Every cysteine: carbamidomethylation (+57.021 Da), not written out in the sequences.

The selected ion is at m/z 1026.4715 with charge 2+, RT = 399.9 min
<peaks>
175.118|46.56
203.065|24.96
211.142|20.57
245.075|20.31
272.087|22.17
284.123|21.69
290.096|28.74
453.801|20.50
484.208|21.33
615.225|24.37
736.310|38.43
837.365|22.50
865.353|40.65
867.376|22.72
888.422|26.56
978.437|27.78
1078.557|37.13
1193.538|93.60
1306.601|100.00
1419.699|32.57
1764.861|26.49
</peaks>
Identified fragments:
1306.601 y10
1193.538 y9
175.118 y1
865.353 y6
736.310 y5
1419.699 y11
290.096 b3
978.437 y7
203.065 b2
615.225 b6-H2O
272.087 b3-H2O
245.075 internal-DE
Best match: SDSVDEIINTLETWCNR (prob. 99%)
Modified residues: only the fixed ones
Formula: C85H134N24O33S
Precursor error: +0.9 ppm
Explained intensity: 70%
Backbone bonds with an ion: 9 of 16
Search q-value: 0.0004
From protein: PCI domain-containing protein (TRIADDRAFT_57554, B3RZR9)
Residues: 168-184

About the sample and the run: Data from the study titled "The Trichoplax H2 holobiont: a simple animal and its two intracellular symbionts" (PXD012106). The biological source of the sample is Trichoplax sp. H2. The sample: material: whole animals. The protease used was trypsin. Run on Q Exactive, fragmented with HCD.